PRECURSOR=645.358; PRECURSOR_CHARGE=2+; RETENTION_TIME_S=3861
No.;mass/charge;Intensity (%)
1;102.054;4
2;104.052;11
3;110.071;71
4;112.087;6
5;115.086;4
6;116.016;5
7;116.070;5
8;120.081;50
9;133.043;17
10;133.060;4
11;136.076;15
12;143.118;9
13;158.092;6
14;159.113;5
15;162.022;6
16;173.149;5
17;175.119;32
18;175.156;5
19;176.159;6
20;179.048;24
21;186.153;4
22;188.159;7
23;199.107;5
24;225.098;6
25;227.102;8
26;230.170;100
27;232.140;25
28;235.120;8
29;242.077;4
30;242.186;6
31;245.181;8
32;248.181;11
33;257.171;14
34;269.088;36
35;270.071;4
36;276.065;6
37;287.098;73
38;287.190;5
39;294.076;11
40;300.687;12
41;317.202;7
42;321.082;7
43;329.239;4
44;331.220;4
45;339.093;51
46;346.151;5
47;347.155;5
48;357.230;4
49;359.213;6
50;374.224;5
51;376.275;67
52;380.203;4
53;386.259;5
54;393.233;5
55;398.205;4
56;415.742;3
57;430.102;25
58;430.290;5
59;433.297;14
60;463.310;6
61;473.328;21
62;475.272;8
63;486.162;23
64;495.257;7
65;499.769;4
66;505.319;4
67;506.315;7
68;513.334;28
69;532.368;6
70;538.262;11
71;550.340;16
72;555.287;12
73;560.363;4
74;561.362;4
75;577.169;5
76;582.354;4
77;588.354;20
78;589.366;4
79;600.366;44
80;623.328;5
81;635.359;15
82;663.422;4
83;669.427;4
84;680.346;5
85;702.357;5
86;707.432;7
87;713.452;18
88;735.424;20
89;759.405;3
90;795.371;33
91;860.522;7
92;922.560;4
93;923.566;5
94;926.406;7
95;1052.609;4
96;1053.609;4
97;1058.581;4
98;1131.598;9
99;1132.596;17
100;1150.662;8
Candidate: (tmt)-GSTLFPPEGR (confidence 99%)
Share of listed intensity explained: 25%
Bond coverage: 7 of 9
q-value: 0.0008
Source protein: Complement factor H (CFH, Q28085)
Organism: Bos taurus
Peaks accounted for:
mz,ion
175.12,y1 +R
232.14,y2 +G
555.29,y5 +PPE
702.36,y6 +F
287.19,b1 +(tmt)-G
374.22,b2 +S
475.27,b3 +T
588.35,b4 +L
735.42,b5 +F
1058.58,b8 +PPE
158.09,y1-NH3
538.26,y5-NH3
560.36,a4
707.43,a5
102.05,imm(E)
112.09,imm(R-NH3)
120.08,imm(F)
230.17,intact tag

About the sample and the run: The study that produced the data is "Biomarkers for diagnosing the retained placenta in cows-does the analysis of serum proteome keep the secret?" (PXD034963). The biological source of the sample is Bos taurus. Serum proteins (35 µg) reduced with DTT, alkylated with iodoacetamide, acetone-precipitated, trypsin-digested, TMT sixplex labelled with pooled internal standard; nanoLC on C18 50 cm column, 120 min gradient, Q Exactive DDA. Recorded for this sample: material: serum; time: 12-24 h after calving; mixed groups: retained placenta and physiologic puerperium samples plus pooled internal standard. Cleavage enzyme: trypsin. For these measurements the instrument was Q Exactive.